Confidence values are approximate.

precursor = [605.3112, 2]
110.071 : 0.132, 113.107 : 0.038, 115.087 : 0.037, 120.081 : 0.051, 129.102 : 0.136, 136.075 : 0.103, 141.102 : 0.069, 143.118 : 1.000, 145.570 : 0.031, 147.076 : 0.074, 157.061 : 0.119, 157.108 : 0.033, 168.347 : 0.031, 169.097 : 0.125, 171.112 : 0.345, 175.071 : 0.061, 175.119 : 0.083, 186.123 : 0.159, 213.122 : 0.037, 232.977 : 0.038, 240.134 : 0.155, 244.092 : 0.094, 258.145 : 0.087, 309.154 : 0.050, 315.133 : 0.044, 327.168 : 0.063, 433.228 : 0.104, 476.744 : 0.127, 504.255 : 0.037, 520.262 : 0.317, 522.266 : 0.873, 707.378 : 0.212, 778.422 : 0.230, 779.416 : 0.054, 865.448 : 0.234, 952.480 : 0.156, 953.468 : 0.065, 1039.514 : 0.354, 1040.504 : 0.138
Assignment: GISSSAK(cam)PYSR (confidence 90%)
Modifications: carbamidomethylation on K7
Theoretical neutral mass: 1208.6150 Da
Matched intensity: 78%
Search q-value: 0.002
Protein: Ribosomal 40S subunit protein S13 (DASC09_018240, A0AAV5QJ95)
Position in protein: 10-20
Assigned peaks: 143.118 [a2] | 522.266 [y4] | 1039.514 [y9] | 171.112 [b2] | 520.262 [y9 2+] | 865.448 [y7] | 778.422 [y6] | 707.378 [y5] | 952.480 [y8] | 240.134 [b3-H2O] | 476.744 [y8 2+] | 157.061 [int SS-H2O] | 433.228 [y7 2+] | 136.075 [imm(Y)] | 258.145 [b3] | 175.119 [y1] | 147.076 [int SS-CO] | 327.168 [b4-H2O] | 175.071 [int SS] | 504.255 [y4-H2O] | 157.108 [y1-H2O]

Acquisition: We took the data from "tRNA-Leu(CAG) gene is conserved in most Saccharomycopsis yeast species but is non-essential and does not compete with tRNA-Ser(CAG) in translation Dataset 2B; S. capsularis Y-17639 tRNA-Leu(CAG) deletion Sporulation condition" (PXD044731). The sample was obtained from Saccharomycopsis capsularis. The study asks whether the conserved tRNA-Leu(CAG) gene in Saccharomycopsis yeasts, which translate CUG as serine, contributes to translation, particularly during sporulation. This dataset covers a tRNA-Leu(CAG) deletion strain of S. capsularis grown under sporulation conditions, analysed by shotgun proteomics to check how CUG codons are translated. Conditions of this sample: strain: NRRL Y-17639; genotype: tRNA-Leu(CAG) deletion; material: cells; treatment: sporulation condition; medium: YM agar; time: 24 days at 25 °C. Proteins were subjected to digestion with trypsin. Fragment spectra were generated by HCD and measured on Q Exactive.